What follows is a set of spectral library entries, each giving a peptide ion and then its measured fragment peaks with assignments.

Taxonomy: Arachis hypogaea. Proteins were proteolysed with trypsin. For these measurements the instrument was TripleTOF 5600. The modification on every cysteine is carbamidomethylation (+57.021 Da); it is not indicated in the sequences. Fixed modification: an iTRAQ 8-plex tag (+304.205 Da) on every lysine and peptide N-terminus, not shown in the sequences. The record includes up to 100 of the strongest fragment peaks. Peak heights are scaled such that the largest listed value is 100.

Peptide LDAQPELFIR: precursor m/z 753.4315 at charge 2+
	110.071;2
	136.076;1
	141.095;1
	141.103;1
	143.104;3
	145.097;1
	145.108;2
	147.109;2
	159.092;1
	161.107;1
	163.112;2
	175.119;5 = y1
	191.106;1
	199.106;1
	201.185;6
	203.183;2
	219.193;4
	221.195;2
	227.098;1
	227.109;3
	233.165;1
	255.086;1
	259.090;1
	261.159;1
	288.209;2 = y2
	304.224;2
	305.213;3 = whole tag
	323.221;2
	338.131;1
	340.188;4 = internal PEL
	390.299;2 = a1
	413.208;1
	418.296;11 = b1
	434.246;1
	435.283;1
	451.309;3
	451.332;1
	459.270;2
	487.250;2 = internal PELF
	514.240;1
	531.322;1 = y4-NH3
	532.324;1
	533.290;1
	533.311;5
	533.328;8 = b2
	548.353;8 = y4
	552.361;1
	593.302;1
	600.335;1 = internal PELFI
	604.351;3 = b3
	604.376;1
	664.342;1
	704.403;1
	732.392;5
	732.416;7 = b4
	732.432;2
	732.454;1
	757.425;1 = y6-NH3
	766.448;1
	774.417;4
	774.441;7 = y6
	774.480;3
	775.459;1
	902.497;2 = y7
	902.534;1
	937.473;2
	958.513;1 = b6
	958.533;2
	973.515;6
	973.539;9 = y8
	973.563;9
	973.582;6
	973.614;1
	1071.568;1 = y9-NH3
	1071.604;2 = b7
	1088.552;11
	1088.585;3 = y9
	1088.612;5
	1089.518;1
	1098.538;1
	1201.609;6
	1201.645;14 = b8-NH3
	1201.678;8
	1201.735;1
	1202.704;3
	1203.640;1
	1218.644;2 = b8
	1218.709;1
	1285.643;1
	1287.655;3
	1287.717;1
	1288.696;2
	1344.754;1
	1359.747;1
	1359.781;1
	1362.748;4
	1363.801;1
	1487.812;1
	1487.862;1
	1505.854;100 = precursor
P(correct): 0.99

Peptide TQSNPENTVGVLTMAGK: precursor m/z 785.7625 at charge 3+
	129.104;5
	139.087;4
	141.096;6
	143.104;7
	145.105;7
	147.109;5
	157.098;10 = internal VG
	163.111;4
	185.164;3
	198.086;5 = internal QS-H2O
	199.109;6
	201.183;23
	203.184;11
	205.103;4
	205.191;9
	215.135;5
	216.097;9 = internal QS
	219.193;23
	221.195;6
	223.201;5
	227.105;14
	233.096;3 = internal TM
	258.140;4
	305.213;9 = whole tag
	341.146;20 = internal NPE
	361.192;3
	362.235;4
	375.203;4
	388.251;7
	406.176;4
	406.258;12 = b1
	424.184;11
	424.204;3
	442.203;4
	451.318;17 = y1
	481.242;4
	496.242;3
	508.337;52 = y2
	516.310;3 = b2-H2O
	534.314;13 = b2
	570.782;3
	571.277;5
	575.266;3
	579.373;42 = y3
	579.401;8
	580.299;6
	603.347;4 = b3-H2O
	604.333;3 = b3-NH3
	621.349;7 = b3
	689.373;3
	707.395;6 = a4
	710.394;14
	710.425;12 = y4
	717.372;7
	717.394;4 = b4-H2O
	718.361;5 = b4-NH3
	718.394;4
	734.373;3
	735.393;100 = b4
	736.368;8
	736.414;10
	793.436;3
	811.458;30 = y5
	811.494;10
	832.457;4 = b5
	924.538;9 = y6
	924.568;7
	925.523;4
	933.478;4
	944.462;8 = b6-NH3
	961.454;14
	961.492;22 = b6
	961.529;5
	1023.615;3 = y7
	1075.511;15
	1075.542;6 = b7
	1075.575;5
	1080.617;8
	1080.663;3
	1132.550;8
	1158.533;5
	1158.560;26
	1158.568;14 = b8-H2O
	1158.602;4
	1176.572;29
	1176.579;7 = b8
	1176.608;4
	1177.546;6
	1212.625;3
	1229.637;14
	1257.601;4
	1257.657;8 = b9-H2O
	1275.635;4 = b9
	1275.669;4
	1315.647;8 = b10-NH3
	1332.658;10
	1332.664;9 = b10
	1332.717;5
	1466.799;3
	1571.907;5
P(correct): 0.99

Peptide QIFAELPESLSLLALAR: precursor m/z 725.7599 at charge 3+
	136.077;44
	143.105;10
	145.107;18
	147.109;11
	158.091;10 = y1-NH3
	173.130;12
	175.119;21 = y1
	199.107;28
	201.120;13
	201.183;34
	203.182;13
	215.141;11
	217.089;10
	219.190;25
	221.195;10
	227.103;24
	245.073;10
	255.087;17
	296.124;33
	305.205;11
	305.220;14
	314.137;28
	314.209;16
	342.141;8
	342.214;10 = y3-NH3
	348.155;8 = internal FAE
	359.201;9
	359.242;14 = y3
	360.154;9
	380.147;9
	385.244;8 = internal SLLA
	399.165;8
	405.272;12 = a1
	418.283;14
	418.297;22
	427.225;9
	430.278;33 = y4
	433.266;100 = b1
	451.308;22
	451.327;26
	478.229;9
	518.362;10 = a2
	533.310;14
	533.329;15
	543.359;19 = y5
	543.383;14
	546.338;37
	546.352;49 = b2
	546.369;39
	548.360;11
	580.344;23
	580.372;24
	585.351;11 = y11 2+
	604.348;25
	604.364;16
	604.378;18
	609.332;9
	627.352;8
	636.375;8
	656.428;12
	656.461;11
	693.420;12
	693.423;42 = b3
	693.451;27
	717.460;9
	739.456;10
	740.434;14
	743.469;37 = y7
	743.496;28
	743.523;8
	764.434;26
	764.444;10
	764.469;29 = b4
	806.520;9
	832.443;14
	832.489;20
	838.483;16
	856.543;11
	856.587;11
	864.458;8
	865.502;10 = a5
	893.479;53
	893.505;54 = b5
	893.536;14
	938.593;9
	943.577;26 = y9
	943.611;32
	961.505;14
	962.536;9
	978.577;9
	1006.526;11
	1006.576;36 = b6
	1006.615;28
	1032.536;11
	1072.616;20 = y10
	1133.593;8
	1169.640;18
	1169.683;78 = y11
	1169.738;12
	1170.721;17
P(correct): 0.99

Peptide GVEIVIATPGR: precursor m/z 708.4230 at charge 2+
	110.073;11
	136.075;4
	139.087;2
	141.095;3
	143.099;3
	145.104;4
	147.111;4
	158.092;3 = y1-NH3
	159.105;2
	161.110;3
	163.105;3
	175.122;7 = y1
	184.072;2
	201.183;10
	203.188;3
	205.191;3
	219.192;7
	221.198;3
	223.206;3
	259.094;2
	286.141;4
	305.205;4
	305.221;3
	312.164;6 = y3-NH3
	312.184;2
	323.221;4
	329.196;6 = y3
	362.229;8 = b1
	362.243;3
	374.228;3
	424.245;2
	433.299;4 = a2
	451.316;4
	461.289;3
	461.307;3 = b2
	468.278;10
	485.311;3
	486.309;3
	490.301;2
	508.330;3
	521.291;3
	528.283;3
	566.308;2
	566.825;3
	568.346;4
	583.293;2
	590.326;4
	590.349;7 = b3
	596.328;16
	596.350;8 = y6-H2O
	597.314;2
	614.349;4
	614.383;2
	656.351;2
	682.363;3
	686.412;3
	699.406;3
	703.417;2 = b4
	703.445;4
	705.405;3
	706.388;4
	713.417;6 = y7
	721.404;3
	733.364;2
	733.384;2
	733.396;5
	733.410;2
	734.381;4
	734.385;5
	734.417;5
	774.412;2
	802.500;7 = b5
	818.465;2
	826.521;4 = y8
	839.499;2
	846.459;2
	846.502;2
	850.435;2
	864.395;6
	864.422;4
	903.474;3
	904.505;4
	915.568;2 = b6
	955.555;6 = y9
	964.477;3
	1017.574;3
	1035.537;2
	1054.615;3 = y10
	1090.577;3
	1111.619;18
	1111.666;17
	1132.602;7
	1195.650;4
	1198.690;2
	1254.761;3
	1267.786;2
	1271.711;4
	1413.776;3
	1415.840;100
	1416.903;4
P(correct): 0.99

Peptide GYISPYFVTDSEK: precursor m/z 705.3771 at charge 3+
	110.073;14
	136.076;22 = imm Y
	141.098;14
	143.101;11
	145.104;19
	147.108;9
	149.116;5
	161.110;7
	163.102;8
	171.077;8
	173.126;6 = internal IS-CO
	175.118;11
	183.111;6 = internal IS-H2O
	185.096;5
	189.089;8
	199.075;5
	201.124;9 = internal IS
	201.184;54
	203.184;22
	205.191;10
	215.120;5
	217.084;11 = internal TD
	219.147;10
	219.195;29
	221.195;15
	223.204;7
	233.130;37
	247.141;6
	259.094;6
	261.126;17
	304.113;4 = internal TDS
	305.212;17 = whole tag
	314.100;4
	323.218;11
	346.174;4
	348.194;5
	362.234;55 = b1
	363.210;7
	374.223;4
	388.272;4
	404.276;4
	408.192;8 = internal PYF
	418.286;4
	418.301;5
	419.243;4
	451.316;56 = y1
	460.268;4
	479.270;4
	495.235;4
	497.297;31 = a2
	497.318;15
	525.295;91 = b2
	533.315;8
	580.359;13 = y2
	610.377;11 = a3
	610.414;5
	638.367;35
	638.388;29 = b3
	667.341;4
	667.383;33 = y3
	667.414;12
	697.412;6 = a4
	707.399;100 = b4-H2O
	708.381;10
	708.428;7
	725.410;81 = b4
	726.382;6
	726.423;5
	726.444;5
	760.462;4
	764.398;7 = y4-H2O
	782.406;17
	782.433;9 = y4
	782.456;4
	804.457;8 = b5-H2O
	817.471;4
	822.472;4 = b5
	822.478;6
	865.463;7 = y5-H2O
	883.424;6
	883.461;30 = y5
	884.486;7
	957.494;9
	957.509;4
	957.536;25 = a6
	964.517;4 = y6-H2O
	982.538;9 = y6
	982.568;5
	985.527;71 = b6
	985.575;6
	986.513;22
	986.545;13
	987.498;4
	1104.563;6
	1104.603;15 = a7
	1132.570;11
	1132.611;18 = b7
	1133.595;6
	1408.782;4
	1409.775;4
P(correct): 0.99

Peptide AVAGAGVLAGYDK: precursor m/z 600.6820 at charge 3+
	110.072;7
	129.065;2 = internal AG
	129.101;6
	136.077;28 = imm Y
	138.036;3
	139.088;2
	140.053;2
	141.094;5
	143.100;9
	145.103;11
	147.109;7
	157.134;5 = internal LA-CO
	161.113;3
	163.111;3
	175.121;2
	185.127;4 = internal LA
	193.097;6
	201.124;2
	201.183;25
	203.183;8
	205.189;4
	215.120;2
	219.194;18
	221.197;8
	223.202;3
	242.152;4
	257.128;2
	259.094;7
	279.103;2
	304.227;5
	305.212;14 = whole tag
	348.252;3 = a1
	376.250;31 = b1
	404.275;6
	407.159;2
	418.281;7
	418.299;11
	420.238;5 = y5-H2O 2+
	447.322;5 = a2
	450.323;3
	451.317;45 = y1
	472.294;4
	475.314;23 = b2
	475.336;4
	490.282;7
	490.304;4
	491.278;3
	503.346;2
	504.347;3
	531.376;4
	531.396;3
	538.342;5
	538.361;3
	546.331;3
	546.352;3
	546.354;16 = b3
	548.346;2
	564.405;3
	566.346;30 = y2
	567.335;3
	603.372;42 = b4
	634.368;4
	645.411;2
	646.393;2
	651.425;4
	651.443;2
	674.391;9
	674.416;17 = b5
	674.432;5
	700.468;2
	716.468;3
	718.473;2
	729.373;5
	729.405;7 = y3
	729.425;3
	730.430;8
	731.433;11
	731.435;100 = b6
	732.470;2
	786.407;18
	786.432;23 = y4
	787.456;4
	802.494;12
	802.534;4
	829.499;3
	830.496;59
	830.503;8 = b7
	830.533;16
	831.488;7
	831.513;9
	857.465;17 = y5
	943.553;3
	943.579;6 = b8
	943.619;2
	970.549;6 = y6
	970.590;2
	1014.607;2 = b9
	1071.621;3
	1071.660;3 = b10
	1402.658;2
P(correct): 0.99